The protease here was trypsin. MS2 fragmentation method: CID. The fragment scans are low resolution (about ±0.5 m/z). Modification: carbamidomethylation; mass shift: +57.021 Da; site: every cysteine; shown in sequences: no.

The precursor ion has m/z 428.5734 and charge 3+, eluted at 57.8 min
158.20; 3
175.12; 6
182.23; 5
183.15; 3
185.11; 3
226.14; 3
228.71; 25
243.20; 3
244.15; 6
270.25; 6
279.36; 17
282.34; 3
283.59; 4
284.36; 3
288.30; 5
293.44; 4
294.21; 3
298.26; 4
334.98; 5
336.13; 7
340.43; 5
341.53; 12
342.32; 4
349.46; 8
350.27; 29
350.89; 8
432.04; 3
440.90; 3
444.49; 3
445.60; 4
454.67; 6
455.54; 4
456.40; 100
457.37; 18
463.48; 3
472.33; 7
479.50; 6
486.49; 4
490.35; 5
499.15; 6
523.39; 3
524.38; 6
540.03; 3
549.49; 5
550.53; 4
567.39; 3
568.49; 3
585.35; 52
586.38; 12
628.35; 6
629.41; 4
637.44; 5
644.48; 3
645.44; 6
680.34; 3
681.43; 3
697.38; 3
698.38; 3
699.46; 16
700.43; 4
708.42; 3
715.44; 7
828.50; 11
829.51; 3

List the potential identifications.
IRDSINEPALR
Confidence in the match: 99%

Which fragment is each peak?
456.40 -> y4, 585.35 -> y5 or b5, 350.27 -> y6 2+ or b6 2+, 228.71 -> y4 2+, 457.37 -> y4 13C, 699.46 -> y6 or b6, 341.53 -> b6-H2O 2+ or y6-H2O 2+, 828.50 -> b7, 472.33 -> b4, 175.12 -> y1, 288.30 -> y2, 829.51 -> b7 13C, 158.20 -> y1-NH3

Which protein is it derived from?
Dihydroorotase (pyrC, Q6MJT0, Bdellovibrio bacteriovorus), residues 42 to 52.